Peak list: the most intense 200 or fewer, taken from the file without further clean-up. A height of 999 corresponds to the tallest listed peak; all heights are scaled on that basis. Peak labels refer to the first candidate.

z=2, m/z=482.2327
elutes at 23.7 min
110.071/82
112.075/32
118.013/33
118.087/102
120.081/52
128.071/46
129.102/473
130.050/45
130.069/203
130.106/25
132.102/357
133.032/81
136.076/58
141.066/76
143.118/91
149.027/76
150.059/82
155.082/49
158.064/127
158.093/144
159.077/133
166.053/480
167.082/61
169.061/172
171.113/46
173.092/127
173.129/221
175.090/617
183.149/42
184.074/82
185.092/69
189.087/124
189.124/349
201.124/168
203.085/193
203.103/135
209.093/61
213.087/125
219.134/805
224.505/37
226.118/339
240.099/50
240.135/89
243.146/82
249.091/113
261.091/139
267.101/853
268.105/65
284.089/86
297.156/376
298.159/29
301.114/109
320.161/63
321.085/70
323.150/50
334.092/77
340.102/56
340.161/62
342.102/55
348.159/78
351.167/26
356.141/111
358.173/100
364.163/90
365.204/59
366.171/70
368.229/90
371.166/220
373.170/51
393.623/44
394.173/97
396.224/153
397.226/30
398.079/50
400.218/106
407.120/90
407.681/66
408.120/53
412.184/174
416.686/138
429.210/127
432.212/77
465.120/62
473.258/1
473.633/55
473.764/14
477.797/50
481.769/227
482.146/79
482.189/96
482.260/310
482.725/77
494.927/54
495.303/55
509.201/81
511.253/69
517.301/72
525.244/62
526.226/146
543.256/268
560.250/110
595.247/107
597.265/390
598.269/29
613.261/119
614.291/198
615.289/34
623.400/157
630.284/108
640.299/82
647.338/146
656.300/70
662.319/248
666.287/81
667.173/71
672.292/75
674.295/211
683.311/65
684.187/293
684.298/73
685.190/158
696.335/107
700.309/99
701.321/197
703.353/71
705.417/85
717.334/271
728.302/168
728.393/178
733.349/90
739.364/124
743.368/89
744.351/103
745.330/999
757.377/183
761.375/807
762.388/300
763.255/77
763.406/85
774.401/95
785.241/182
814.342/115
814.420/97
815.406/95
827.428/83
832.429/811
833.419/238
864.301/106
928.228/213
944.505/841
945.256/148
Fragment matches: [(132.102, "y(1)"), (175.090, "a(2)"), (201.124, "y(2)-H2O"), (203.085, "b(2)"), (219.134, "y(2)"), (301.114, "int DNA"), (358.173, "int NKD"), (364.163, "b(7)-H2O^2+"), (373.170, "b(7)^2+"), (407.681, "b(8)-H2O^2+"), (416.686, "b(8)^2+"), (429.210, "int ANKD"), (560.250, "b(5)"), (647.338, "y(6)"), (674.295, "b(6)"), (717.334, "a(7)"), (728.302, "b(7)-NH3"), (743.368, "y(7)-H2O"), (744.351, "y(7)-NH3"), (745.330, "b(7)"), (761.375, "y(7)")]
Proposed sequence: MANKDNASL
Reliability: 0.99
Modified residues: none
Elemental formula: C38H66N12O15S
Bonds covered: 6 of 8
Protein match: CCAAT/enhancer-binding protein zeta (CEBPZ, Q03701)
Protein positions: 1002-1010
Organism: Homo sapiens
Order not fixed by the main ion series: M1-A2, K4-D5

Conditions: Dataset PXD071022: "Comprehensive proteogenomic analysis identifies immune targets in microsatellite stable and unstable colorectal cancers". The sample analysed here came from Homo sapiens. Experimental condition: material: primary tumor tissue (large intestine); clinical group: colorectal adenocarcinoma; extract: HLA class I peptides (W6/32 immunoprecipitation). These are peptides measured without any protease digest. Data acquired on Orbitrap Ascend.